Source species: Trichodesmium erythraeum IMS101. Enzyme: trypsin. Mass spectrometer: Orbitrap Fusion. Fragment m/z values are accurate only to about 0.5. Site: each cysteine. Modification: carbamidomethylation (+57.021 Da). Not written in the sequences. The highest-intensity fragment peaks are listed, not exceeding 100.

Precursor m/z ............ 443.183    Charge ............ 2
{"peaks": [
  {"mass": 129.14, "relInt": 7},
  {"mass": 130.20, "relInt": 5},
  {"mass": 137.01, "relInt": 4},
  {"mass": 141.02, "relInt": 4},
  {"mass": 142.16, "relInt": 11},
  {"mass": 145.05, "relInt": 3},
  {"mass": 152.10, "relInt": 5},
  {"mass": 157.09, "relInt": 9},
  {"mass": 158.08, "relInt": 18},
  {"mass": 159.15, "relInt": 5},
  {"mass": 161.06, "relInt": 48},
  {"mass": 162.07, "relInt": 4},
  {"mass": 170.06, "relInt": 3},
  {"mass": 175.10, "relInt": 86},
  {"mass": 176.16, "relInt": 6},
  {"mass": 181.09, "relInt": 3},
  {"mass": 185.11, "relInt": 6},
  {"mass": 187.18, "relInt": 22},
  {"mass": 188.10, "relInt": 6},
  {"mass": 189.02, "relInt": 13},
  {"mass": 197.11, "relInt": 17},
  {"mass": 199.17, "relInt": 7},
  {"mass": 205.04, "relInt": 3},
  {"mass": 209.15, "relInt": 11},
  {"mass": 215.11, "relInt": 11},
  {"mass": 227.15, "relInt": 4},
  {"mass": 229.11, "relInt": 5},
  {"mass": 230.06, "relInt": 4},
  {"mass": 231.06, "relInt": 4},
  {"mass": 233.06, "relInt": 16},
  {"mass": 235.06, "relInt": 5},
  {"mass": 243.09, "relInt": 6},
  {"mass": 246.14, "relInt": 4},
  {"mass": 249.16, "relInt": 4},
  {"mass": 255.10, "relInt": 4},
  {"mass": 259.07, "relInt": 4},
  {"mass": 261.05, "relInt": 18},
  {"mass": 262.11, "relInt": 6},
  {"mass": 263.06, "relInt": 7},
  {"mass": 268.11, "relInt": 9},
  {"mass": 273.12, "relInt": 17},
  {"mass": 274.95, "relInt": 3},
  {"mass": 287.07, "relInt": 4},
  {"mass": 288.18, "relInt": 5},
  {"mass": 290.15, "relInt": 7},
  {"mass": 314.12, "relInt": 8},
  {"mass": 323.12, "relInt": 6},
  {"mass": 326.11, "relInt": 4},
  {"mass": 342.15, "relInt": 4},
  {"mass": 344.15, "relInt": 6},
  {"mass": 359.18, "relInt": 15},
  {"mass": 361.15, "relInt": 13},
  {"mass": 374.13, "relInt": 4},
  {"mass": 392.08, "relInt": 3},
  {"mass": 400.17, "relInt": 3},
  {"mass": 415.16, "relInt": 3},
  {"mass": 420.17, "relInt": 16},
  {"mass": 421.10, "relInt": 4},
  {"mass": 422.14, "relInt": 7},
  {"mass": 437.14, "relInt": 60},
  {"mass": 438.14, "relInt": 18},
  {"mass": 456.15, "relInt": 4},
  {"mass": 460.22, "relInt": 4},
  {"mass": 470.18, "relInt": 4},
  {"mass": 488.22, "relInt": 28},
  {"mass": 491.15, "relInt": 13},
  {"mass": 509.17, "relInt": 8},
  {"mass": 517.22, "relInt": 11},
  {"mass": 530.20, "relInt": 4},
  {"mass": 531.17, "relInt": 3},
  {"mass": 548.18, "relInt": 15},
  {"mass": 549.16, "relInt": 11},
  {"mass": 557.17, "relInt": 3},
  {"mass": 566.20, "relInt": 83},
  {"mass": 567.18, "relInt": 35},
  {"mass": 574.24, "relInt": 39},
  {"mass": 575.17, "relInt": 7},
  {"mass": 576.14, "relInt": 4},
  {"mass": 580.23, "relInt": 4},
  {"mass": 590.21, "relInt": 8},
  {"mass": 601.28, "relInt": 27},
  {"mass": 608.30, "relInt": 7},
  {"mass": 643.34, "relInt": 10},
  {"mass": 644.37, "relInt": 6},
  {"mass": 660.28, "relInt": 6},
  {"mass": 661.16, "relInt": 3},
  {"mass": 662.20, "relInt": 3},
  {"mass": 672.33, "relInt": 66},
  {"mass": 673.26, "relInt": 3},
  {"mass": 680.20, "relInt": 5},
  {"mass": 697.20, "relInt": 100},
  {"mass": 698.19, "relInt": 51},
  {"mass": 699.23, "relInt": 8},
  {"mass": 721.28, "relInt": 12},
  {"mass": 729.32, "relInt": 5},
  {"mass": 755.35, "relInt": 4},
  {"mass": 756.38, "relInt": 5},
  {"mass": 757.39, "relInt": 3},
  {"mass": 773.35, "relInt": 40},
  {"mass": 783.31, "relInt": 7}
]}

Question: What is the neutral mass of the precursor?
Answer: 884.351 Da, from (m/z − 1.00728) × 2.

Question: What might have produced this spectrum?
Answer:
- GMMEFDR, confident

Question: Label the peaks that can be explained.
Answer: 157.09 y1-18, 158.08 y1-17, 161.06 a2, 175.10 y1, 189.02 b2, 273.12 y2-17, 290.15 y2, 420.17 y3-17, 437.14 y3, 438.14 y3 M+1, 548.18 y4-18, 566.20 y4, 567.18 y4 M+1, 680.20 y5-17, 697.20 y5, 698.19 y5 M+1

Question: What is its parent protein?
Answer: Large ribosomal subunit protein uL1 (rplA, Q119S7), residues 107 to 113.

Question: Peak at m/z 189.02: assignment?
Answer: The ion at m/z 189.02 is b2, corresponding to the first 2 residues (GM), charge 1+.

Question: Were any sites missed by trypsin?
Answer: None.